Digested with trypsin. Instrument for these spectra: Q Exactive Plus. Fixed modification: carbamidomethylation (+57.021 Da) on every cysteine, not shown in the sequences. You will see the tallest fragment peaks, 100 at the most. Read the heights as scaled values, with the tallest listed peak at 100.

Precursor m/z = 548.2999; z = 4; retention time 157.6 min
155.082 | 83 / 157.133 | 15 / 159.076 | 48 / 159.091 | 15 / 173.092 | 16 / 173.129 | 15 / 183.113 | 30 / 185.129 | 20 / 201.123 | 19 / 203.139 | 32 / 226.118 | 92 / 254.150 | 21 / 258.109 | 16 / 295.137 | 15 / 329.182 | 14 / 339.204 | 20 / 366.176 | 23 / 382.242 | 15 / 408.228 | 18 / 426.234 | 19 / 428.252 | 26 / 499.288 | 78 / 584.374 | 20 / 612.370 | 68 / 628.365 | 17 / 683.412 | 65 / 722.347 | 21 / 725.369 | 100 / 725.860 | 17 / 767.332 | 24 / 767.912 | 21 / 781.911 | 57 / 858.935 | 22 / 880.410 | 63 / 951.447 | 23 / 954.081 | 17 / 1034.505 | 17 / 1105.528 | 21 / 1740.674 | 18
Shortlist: {"KIADALASAAGHLDDLPGALSAL": "90%"}
Modifications: none
Calculated monoisotopic mass: 2189.1692 Da
Error: +0.6 ppm
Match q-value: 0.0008
Precursor neutral mass: 2189.170 Da
Residues whose order the peaks leave open: K1-D4, S8-D15, P17-G18, A19-S21, A22-L23
Peak identities: y2-18 at 185.129, y2 at 203.139, internal PGA at 226.118, internal ADA at 258.109, internal GALS at 329.182, internal LPGA at 339.204, internal HLD at 366.176, internal PGALS at 426.234, b4 at 428.252, b5 at 499.288, a6 at 584.374, b6 at 612.370, y7 at 628.365, b7 at 683.412, b15^2 at 725.369, b16^2 at 781.911, b18^2 at 858.935